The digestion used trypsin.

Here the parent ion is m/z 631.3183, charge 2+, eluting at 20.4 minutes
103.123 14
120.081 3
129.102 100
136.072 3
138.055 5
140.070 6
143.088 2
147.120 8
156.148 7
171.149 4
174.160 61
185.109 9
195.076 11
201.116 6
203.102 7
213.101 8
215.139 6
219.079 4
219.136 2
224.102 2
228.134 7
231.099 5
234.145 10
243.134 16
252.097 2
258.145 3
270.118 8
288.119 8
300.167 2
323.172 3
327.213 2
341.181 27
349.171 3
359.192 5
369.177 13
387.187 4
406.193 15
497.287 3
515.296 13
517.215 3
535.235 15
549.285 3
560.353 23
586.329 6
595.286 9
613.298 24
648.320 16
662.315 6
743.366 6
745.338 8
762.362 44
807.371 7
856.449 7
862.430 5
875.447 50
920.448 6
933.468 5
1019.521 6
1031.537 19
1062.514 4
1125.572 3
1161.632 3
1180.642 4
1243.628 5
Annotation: 234.145 [y_2 +SK]; 349.171 [y_3 +D]; 406.193 [y_4 +G]; 535.235 [y_5 +E]; 648.320 [y_6 +L]; 762.362 [y_7 +N]; 875.447 [y_8 +I]; 1031.537 [y_10 +GV]; 231.099 [b_2 +ET]; 288.119 [b_3 +G]; 387.187 [b_4 +V]; 856.449 [b_8]; 129.102 [y_1-H2O]; 745.338 [y_7-NH3]; 369.177 [b_4-H2O]; 203.102 [a_2]; 359.192 [a_4]; 258.145 [TGV internal]
Candidate sequences:
1. ETGVINLEGDSK (99%)
Molecular formula: C52H88N14O22
Calculated monoisotopic mass: 1260.6198 Da
Precursor mass error: +1.8 ppm
Matched intensity: 47%
Backbone bonds with an ion: 9 of 11
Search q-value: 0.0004